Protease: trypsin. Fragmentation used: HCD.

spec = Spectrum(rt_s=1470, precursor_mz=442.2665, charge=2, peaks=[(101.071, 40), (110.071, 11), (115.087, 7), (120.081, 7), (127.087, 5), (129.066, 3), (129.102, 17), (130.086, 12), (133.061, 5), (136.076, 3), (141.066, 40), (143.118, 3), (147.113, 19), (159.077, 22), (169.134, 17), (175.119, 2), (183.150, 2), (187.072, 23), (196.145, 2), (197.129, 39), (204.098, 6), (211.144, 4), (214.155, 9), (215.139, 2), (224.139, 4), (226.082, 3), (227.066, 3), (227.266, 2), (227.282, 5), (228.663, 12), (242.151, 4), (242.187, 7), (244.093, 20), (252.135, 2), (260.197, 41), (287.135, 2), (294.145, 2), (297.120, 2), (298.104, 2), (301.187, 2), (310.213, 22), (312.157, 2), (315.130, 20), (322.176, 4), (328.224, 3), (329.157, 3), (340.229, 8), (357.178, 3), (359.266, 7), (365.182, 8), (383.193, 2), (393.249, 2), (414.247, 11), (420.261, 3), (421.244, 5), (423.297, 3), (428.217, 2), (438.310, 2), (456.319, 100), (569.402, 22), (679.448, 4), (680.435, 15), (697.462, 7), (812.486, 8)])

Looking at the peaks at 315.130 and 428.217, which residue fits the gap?
The step is 113.087; leucine or isoleucine (L/I) has residue mass 113.084 and matches it.

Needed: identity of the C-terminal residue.
Lysine, i.e. K.

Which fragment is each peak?
y1 = 147.113 | y2 = 260.197 | y3 = 359.266 | y4 = 456.319 | y4^2+ = 228.663 | y5 = 569.402 | y6 = 697.462 | y7 = 812.486 | b2 = 187.072 | b3 = 315.130 | b4 = 428.217 | y1-18 = 129.102 | y1-17 = 130.086 | y2-18 = 242.187 | y4-18 = 438.310 | y6-17 = 680.435 | b3-18 = 297.120 | b3-17 = 298.104 | a2 = 159.077 | a3 = 287.135 | int. PV-28 = 169.134 | int. IP-28 = 183.150 | int. PV = 197.129 | int. IP = 211.144 | int. QI-28 = 214.155 | int. QI = 242.151 | int. DQ = 244.093 | int. IPV = 310.213 | int. DQI = 357.178 | int. IPVL = 423.297 | imm(Q) = 101.071

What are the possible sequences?
#1 ADQIPVLK (very high)